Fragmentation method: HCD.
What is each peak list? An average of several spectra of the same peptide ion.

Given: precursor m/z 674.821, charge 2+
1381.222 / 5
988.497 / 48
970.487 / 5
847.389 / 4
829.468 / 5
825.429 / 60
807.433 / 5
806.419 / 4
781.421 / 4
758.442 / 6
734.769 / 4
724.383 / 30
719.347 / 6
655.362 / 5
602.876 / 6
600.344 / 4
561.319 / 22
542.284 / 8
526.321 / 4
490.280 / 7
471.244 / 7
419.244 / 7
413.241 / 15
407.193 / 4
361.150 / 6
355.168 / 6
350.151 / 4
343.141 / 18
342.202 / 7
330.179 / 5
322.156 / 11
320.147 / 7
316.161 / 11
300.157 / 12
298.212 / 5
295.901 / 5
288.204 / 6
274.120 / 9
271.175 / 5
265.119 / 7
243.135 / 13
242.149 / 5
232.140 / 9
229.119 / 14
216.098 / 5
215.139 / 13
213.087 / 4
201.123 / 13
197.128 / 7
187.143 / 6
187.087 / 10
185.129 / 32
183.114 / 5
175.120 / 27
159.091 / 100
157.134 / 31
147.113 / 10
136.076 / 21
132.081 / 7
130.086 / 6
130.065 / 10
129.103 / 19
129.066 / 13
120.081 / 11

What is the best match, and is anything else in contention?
{"SSWYTYAAMLR": "very high, 99%"}

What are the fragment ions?
| m/z | ion |
|---|---|
| 136.076 | immonium Y |
| 159.091 | immonium W |
| 175.120 | y1 |
| 265.119 | internal YT |
| 271.175 | y2-17 |
| 274.120 | internal SW |
| 288.204 | y2 |
| 322.156 | internal WY-28 |
| 343.141 | b3-18 |
| 350.151 | internal WY |
| 361.150 | b3 |
| 407.193 | internal TYAA |
| 419.244 | y3 |
| 490.280 | y4 |
| 561.319 | y5 |
| 724.383 | y6 |
| 825.429 | y7 |
| 970.487 | y8-18 |
| 988.497 | y8 |

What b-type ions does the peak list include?
b3.

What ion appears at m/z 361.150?
m/z 361.150 is b3: the first 3 residues (SSW), charge 1+.

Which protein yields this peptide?
Phospholipase B-like 1 (PLBD1, Q6P4A8), residues 246 to 256.

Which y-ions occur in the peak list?
y1, y2, y3, y4, y5, y6, y7 and y8.